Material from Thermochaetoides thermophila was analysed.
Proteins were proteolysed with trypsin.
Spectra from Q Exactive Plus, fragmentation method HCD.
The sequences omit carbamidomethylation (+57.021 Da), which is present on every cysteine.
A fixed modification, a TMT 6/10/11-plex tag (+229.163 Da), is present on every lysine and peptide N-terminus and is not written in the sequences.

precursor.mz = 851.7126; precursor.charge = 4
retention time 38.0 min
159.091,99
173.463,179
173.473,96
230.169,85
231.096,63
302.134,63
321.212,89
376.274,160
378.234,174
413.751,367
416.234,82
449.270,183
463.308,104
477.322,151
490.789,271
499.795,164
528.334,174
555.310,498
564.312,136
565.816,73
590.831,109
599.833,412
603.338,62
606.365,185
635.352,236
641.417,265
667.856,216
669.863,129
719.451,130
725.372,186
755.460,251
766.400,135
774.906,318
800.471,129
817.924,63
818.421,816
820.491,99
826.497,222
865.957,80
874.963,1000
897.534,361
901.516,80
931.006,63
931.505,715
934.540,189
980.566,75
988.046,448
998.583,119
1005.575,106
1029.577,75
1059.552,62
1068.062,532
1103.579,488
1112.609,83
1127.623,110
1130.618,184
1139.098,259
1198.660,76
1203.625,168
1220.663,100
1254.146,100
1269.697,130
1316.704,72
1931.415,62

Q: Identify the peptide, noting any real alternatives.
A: INAINAATEAACLILSVDETIRNEESK (confidence 90%)

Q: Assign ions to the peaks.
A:
ion	m/z
y_13++	874.963
y_12++	818.421
y_14++	931.505
y_16++	1068.062
y_17++	1103.579
y_15++	988.046
b_7	897.534
y_11++	774.906
b_4	641.417
y_18++	1139.098
b_5	755.460
b_6	826.497
y_9++	667.856
y_10++	725.372
b_3	528.334
y_19++	1203.625
y_1	376.274
b_11	1269.697
b_8	998.583
b_9	1127.623
y_2	463.308
y_20++	1254.146
whole tag	230.169
y_13-H2O++	865.957
b_10	1198.660
b_8-H2O	980.566
y_9-H2O	1316.704
internal-TE	231.096
internal-ATE	302.134
y_16-NH3++	1059.552
y_8++	603.338

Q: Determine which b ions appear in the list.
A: b3, b4, b5, b6, b7, b8, b9, b10 and b11.

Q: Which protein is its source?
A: T-complex protein 1 subunit eta (CTHT_0018870, G0S2X8, Chaetomium thermophilum), residues 524 to 550.

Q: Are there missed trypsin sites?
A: Uncut after R22; total 1.

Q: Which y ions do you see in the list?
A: y1, y2, y8, y9, y10, y11, y12, y13, y14, y15, y16, y17, y18, y19 and y20.